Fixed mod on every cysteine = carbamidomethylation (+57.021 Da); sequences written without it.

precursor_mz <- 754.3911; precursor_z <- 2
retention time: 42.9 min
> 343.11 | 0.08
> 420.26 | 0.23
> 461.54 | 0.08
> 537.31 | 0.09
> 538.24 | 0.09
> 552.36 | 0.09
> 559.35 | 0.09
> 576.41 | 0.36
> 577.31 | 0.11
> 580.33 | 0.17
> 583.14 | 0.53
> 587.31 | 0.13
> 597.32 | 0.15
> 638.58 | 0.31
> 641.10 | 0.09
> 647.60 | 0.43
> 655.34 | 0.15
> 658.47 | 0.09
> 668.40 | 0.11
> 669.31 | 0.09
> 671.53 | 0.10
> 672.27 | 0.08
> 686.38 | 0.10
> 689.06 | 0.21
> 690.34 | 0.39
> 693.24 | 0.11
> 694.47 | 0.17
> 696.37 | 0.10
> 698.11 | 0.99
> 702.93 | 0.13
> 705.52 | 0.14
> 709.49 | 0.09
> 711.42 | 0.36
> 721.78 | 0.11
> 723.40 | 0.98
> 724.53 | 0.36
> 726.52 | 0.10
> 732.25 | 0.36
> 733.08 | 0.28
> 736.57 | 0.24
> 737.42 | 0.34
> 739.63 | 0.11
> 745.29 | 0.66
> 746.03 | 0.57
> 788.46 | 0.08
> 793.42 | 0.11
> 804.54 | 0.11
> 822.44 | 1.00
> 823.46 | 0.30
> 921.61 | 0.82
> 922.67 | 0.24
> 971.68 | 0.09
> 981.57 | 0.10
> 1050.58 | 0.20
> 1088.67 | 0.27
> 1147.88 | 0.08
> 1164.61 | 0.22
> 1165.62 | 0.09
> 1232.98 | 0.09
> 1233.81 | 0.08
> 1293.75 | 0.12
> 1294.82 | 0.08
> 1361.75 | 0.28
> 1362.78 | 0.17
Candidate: ITENEVVFRSGEK (99%)
Modified residues: none
Molecular formula: C65H106N18O23
Precursor mass error: -0.1 ppm
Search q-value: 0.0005
Organism: Bacillus subtilis
Residues the ladder does not order: S10-E12
Annotation:
> 343.11 | 0.08 [unassigned]
> 420.26 | 0.23 [y4]
> 461.54 | 0.08 [y8^2+]
> 537.31 | 0.09 [unassigned]
> 538.24 | 0.09 [unassigned]
> 552.36 | 0.09 [unassigned]
> 559.35 | 0.09 [a5 or y5-NH3]
> 576.41 | 0.36 [y5]
> 577.31 | 0.11 [y5 13C]
> 580.33 | 0.17 [unassigned]
> 583.14 | 0.53 [y10^2+]
> 587.31 | 0.13 [b5]
> 597.32 | 0.15 [unassigned]
> 638.58 | 0.31 [unassigned]
> 641.10 | 0.09 [unassigned]
> 647.60 | 0.43 [y11^2+]
> 655.34 | 0.15 [unassigned]
> 658.47 | 0.09 [unassigned]
> 668.40 | 0.11 [b6-H2O]
> 669.31 | 0.09 [unassigned]
> 671.53 | 0.10 [unassigned]
> 672.27 | 0.08 [unassigned]
> 686.38 | 0.10 [b6]
> 689.06 | 0.21 [unassigned]
> 690.34 | 0.39 [unassigned]
> 693.24 | 0.11 [unassigned]
> 694.47 | 0.17 [unassigned]
> 696.37 | 0.10 [unassigned]
> 698.11 | 0.99 [y12^2+]
> 702.93 | 0.13 [unassigned]
> 705.52 | 0.14 [unassigned]
> 709.49 | 0.09 [unassigned]
> 711.42 | 0.36 [unassigned]
> 721.78 | 0.11 [unassigned]
> 723.40 | 0.98 [y6]
> 724.53 | 0.36 [y6 13C]
> 726.52 | 0.10 [unassigned]
> 732.25 | 0.36 [unassigned]
> 733.08 | 0.28 [unassigned]
> 736.57 | 0.24 [unassigned]
> 737.42 | 0.34 [unassigned]
> 739.63 | 0.11 [unassigned]
> 745.29 | 0.66 [parent-H2O^2+]
> 746.03 | 0.57 [unassigned]
> 788.46 | 0.08 [unassigned]
> 793.42 | 0.11 [unassigned]
> 804.54 | 0.11 [unassigned]
> 822.44 | 1.00 [y7]
> 823.46 | 0.30 [y7 13C]
> 921.61 | 0.82 [y8]
> 922.67 | 0.24 [y8 13C]
> 971.68 | 0.09 [unassigned]
> 981.57 | 0.10 [unassigned]
> 1050.58 | 0.20 [y9]
> 1088.67 | 0.27 [b9]
> 1147.88 | 0.08 [unassigned]
> 1164.61 | 0.22 [y10]
> 1165.62 | 0.09 [y10 13C]
> 1232.98 | 0.09 [unassigned]
> 1233.81 | 0.08 [unassigned]
> 1293.75 | 0.12 [y11]
> 1294.82 | 0.08 [y11 13C]
> 1361.75 | 0.28 [b12]
> 1362.78 | 0.17 [b12 13C]

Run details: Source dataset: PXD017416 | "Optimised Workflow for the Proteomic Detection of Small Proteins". Species: Bacillus subtilis subsp. subtilis str. 168. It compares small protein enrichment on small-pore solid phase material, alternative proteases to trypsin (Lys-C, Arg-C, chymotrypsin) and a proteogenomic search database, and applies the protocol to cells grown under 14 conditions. Sample conditions: strain: 168 trp+; material: cells; extract: Lys-C digest; method: LTQ Orbitrap Elite, CID. Digestion of the proteins employed trypsin. Fragmentation mode: CID. Fragments were measured at unit resolution, so match them within 0.5 m/z.